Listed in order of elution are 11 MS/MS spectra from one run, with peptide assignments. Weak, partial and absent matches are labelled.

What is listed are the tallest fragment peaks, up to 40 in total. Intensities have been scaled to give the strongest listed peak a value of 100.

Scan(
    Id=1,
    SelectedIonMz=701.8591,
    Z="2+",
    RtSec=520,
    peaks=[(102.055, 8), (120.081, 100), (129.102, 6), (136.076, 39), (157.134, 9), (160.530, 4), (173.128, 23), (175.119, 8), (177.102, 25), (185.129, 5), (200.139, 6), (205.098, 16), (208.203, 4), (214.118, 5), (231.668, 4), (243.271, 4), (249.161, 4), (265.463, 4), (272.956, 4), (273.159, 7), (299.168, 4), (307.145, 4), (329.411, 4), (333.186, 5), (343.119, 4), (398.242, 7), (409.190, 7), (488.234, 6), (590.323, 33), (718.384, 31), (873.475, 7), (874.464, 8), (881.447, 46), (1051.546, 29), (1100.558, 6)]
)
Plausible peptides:
- GFFGLYQGSISAR (99%)
Chemical formula: C65H95N17O18; Precursor mass error: -0.3 ppm; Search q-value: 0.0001
Ions assigned:
175.119	y1 +R
333.186	y3 +SA
590.323	y6 +GSI
718.384	y7 +Q
881.447	y8 +Y
1051.546	y10 +GL
205.098	b2 +GF
409.190	b4 +FG
177.102	a2
120.081	Imm-F
136.076	Imm-Y

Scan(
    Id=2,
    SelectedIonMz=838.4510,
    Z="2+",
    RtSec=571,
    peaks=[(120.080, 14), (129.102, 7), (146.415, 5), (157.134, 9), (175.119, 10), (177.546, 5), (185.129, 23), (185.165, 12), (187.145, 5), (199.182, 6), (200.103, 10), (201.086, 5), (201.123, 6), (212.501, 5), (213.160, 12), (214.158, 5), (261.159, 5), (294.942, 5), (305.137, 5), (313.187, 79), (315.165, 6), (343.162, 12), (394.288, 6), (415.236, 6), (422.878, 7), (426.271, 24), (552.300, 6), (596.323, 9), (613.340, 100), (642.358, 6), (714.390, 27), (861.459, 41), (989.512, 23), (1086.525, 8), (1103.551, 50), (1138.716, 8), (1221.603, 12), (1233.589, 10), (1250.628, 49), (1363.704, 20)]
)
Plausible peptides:
- IAQLFNQFTPLNNR (50%)
- IAQIFNQFTPLNNR (50%)
These differ only by I and L, which have the same mass.
Ions assigned (best match):
175.119	y1 +R
613.340	y5
714.390	y6 +T
861.459	y7 +F
989.512	y8 +Q
1103.551	y9 +N
1250.628	y10 +F
1363.704	y11 +L
185.129	b2 +IA
313.187	b3 +Q
426.271	b4 +L
1086.525	y9-17
157.134	a2
200.103	internal-AQ
261.159	internal-LF
120.080	Imm-F

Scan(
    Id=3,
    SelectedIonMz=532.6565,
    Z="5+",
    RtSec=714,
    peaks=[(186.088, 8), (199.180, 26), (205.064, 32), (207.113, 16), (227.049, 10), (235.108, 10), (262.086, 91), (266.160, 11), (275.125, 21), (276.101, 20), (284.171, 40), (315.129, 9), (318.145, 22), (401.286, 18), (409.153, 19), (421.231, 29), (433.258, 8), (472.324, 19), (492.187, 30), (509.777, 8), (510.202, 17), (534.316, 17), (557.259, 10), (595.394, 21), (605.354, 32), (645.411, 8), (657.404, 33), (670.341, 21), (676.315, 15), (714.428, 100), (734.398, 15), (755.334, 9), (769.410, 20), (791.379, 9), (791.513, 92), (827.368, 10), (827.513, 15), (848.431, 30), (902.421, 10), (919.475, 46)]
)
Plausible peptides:
- TC(+57.02)FTADATGHTMLYAVANEALHHK (90%)
Chemical formula: C115H175N33O36S2; Precursor mass error: +5.3 ppm; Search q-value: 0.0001; Source protein: Fumarate reductase flavoprotein subunit (frdA, O06913); Position in protein: 149-172
Ions assigned:
284.171	y2 +HK
421.231	y3 +H
534.316	y4 +L
605.354	y5 +A
734.398	y6 +E
848.431	y7 +N
919.475	y8 +A
509.777	y9^2+ +V
262.086	b2 +TC(+57.02)
409.153	b3 +F
510.202	b4 +T
266.160	y2-18
492.187	b4-18
315.129	internal-ANE

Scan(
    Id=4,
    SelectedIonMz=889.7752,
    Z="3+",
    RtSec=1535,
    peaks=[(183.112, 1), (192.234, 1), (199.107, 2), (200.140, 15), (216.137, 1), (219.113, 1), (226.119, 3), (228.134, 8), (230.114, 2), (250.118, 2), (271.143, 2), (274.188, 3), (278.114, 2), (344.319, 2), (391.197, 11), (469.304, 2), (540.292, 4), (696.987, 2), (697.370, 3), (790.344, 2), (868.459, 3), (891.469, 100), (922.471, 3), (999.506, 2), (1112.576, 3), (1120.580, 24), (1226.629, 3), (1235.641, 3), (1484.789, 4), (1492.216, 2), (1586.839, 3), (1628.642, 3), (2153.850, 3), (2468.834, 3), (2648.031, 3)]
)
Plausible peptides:
- NLYMGVNYQTGSINLMTNIHEVR (90%)
Chemical formula: C115H183N33O36S2; Precursor mass error: +3.5 ppm; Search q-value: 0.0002
Ions assigned:
274.188	y2 +VR
540.292	y4 +HE
868.459	y7 +TNI
999.506	y8 +M
1112.576	y9 +L
1226.629	y10 +N
228.134	b2 +NL
391.197	b3 +Y
200.140	a2

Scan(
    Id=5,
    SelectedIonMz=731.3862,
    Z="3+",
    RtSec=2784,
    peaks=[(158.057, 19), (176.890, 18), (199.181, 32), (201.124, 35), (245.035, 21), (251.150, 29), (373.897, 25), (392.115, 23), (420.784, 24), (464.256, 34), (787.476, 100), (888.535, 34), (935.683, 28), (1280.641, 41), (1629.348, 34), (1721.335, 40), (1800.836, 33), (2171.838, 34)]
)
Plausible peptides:
- KGDFTHQTELFTPILSVMK (60%)
Ions assigned:
464.256	y4
787.476	y7 +PIL
888.535	y8 +T

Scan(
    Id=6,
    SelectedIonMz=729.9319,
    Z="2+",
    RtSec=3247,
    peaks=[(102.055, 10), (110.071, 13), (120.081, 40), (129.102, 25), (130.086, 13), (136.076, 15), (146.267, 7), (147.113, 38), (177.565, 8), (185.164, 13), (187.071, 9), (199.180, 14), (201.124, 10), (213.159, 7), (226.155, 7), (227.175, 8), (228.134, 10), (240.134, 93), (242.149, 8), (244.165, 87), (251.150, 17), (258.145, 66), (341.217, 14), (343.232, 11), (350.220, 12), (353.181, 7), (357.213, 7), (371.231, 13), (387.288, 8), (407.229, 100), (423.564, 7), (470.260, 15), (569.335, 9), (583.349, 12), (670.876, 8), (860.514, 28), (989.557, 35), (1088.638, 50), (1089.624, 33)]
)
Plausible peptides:
- GSLIVELQVIYPK (99%)
Chemical formula: C69H115N15O19; Precursor mass error: -0.1 ppm; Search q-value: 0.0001; Source protein: Chaperone protein DnaJ (dnaJ, O25890); Position in protein: 317-329
Ions assigned:
147.113	y1 +K
244.165	y2 +P
407.229	y3 +Y
860.514	y7
989.557	y8 +E
1088.638	y9 +V
258.145	b3 +GSL
371.231	b4 +I
129.102	y1-18
130.086	y1-17
226.155	y2-18
240.134	b3-18
343.232	a4
185.164	internal-IV-28
199.180	internal-LI-28
201.124	internal-SL
213.159	internal-IV
227.175	internal-LI
228.134	internal-QV
242.149	internal-LQ
341.217	internal-LQV
470.260	internal-VELQ
102.055	Imm-E
136.076	Imm-Y

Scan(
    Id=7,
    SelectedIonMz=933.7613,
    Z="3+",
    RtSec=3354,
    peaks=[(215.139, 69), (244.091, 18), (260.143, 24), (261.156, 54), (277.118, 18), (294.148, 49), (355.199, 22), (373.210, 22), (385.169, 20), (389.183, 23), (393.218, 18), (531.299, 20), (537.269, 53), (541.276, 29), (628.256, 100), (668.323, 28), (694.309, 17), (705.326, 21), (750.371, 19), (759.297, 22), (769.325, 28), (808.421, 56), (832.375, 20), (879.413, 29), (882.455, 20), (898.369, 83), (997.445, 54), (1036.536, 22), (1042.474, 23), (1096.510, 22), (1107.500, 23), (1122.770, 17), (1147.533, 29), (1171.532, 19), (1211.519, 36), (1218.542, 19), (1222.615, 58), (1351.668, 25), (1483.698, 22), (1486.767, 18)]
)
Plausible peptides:
- TLASWPSAEQDMPTIEYEELDVM(+15.99)K (90%)
Chemical formula: C122H187N27O44S2; Precursor mass error: -1.6 ppm; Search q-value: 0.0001; Source protein: Fumarate reductase flavoprotein subunit (frdA, O06913); Position in protein: 591-614
Ions assigned:
294.148	y2 +M(+15.99)K
393.218	y3 +V
750.371	y6 +ELD
879.413	y7 +E
1042.474	y8 +Y
1171.532	y9 +E
215.139	b2 +TL
373.210	b4 +AS
277.118	y2-17
355.199	b4-18
541.276	b5-18
385.169	internal-PSAE
628.256	internal-PSAEQD

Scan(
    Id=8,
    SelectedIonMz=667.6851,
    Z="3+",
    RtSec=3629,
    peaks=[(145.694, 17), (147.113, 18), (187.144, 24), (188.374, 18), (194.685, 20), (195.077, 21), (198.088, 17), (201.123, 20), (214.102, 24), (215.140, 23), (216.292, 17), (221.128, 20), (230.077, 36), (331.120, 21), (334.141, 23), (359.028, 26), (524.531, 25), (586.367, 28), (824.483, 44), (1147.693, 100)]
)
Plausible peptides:
- DNTTSYTAPILHTLGLQR (90%)
Chemical formula: C87H141N25O29; Precursor mass error: +0.4 ppm; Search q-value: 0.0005
Ions assigned:
586.367	y5
824.483	y7 +HT
1147.693	y10 +PIL
230.077	b2 +DN
331.120	b3 +T
187.144	internal-TL-28
215.140	internal-TL

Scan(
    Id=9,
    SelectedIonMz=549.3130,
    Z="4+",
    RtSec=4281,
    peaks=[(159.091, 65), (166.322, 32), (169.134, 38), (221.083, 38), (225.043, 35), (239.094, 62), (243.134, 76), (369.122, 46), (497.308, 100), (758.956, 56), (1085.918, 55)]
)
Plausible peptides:
- LELKPFNIQVC(+57.02)LIEPGPVK (60%)
Ions assigned:
497.308	y5
243.134	b2 +LE

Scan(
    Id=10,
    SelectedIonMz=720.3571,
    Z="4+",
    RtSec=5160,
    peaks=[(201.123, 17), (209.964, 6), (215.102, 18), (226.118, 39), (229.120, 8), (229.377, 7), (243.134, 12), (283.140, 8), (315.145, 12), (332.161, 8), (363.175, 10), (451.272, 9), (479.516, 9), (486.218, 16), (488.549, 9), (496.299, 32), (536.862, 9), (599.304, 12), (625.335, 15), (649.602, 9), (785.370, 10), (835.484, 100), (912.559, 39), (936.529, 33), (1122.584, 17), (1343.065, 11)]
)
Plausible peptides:
- IDIEGAWQFPQGGIDEGETPLEALHR (90%)
Chemical formula: C128H192N34O42; Precursor mass error: +2.1 ppm; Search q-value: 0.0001; Source protein: RNA pyrophosphohydrolase (rppH, O25826); Position in protein: 31-56
Ions assigned:
496.299	y4
625.335	y5 +E
835.484	y7 +PL
936.529	y8 +T
1122.584	y10 +GE
229.120	b2 +ID
599.304	b6
785.370	b7 +W
201.123	a2
226.118	internal-PQ
243.134	internal-IE
283.140	internal-PQG
315.145	internal-WQ

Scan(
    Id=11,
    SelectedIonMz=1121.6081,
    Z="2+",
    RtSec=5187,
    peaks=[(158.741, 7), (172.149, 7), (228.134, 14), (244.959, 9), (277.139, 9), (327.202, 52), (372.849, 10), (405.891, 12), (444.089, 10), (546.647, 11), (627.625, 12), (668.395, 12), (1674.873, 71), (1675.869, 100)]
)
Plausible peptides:
- NLVLQPFVIADDEQISTIAR (60%)
Ions assigned:
1674.873	y15
228.134	b2 +NL
327.202	b3 +V
1675.869	y15 isotope

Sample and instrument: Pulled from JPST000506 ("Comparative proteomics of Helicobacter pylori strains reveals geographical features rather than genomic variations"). Sample conditions: organism: Helicobacter pylori. Digestion enzyme: trypsin.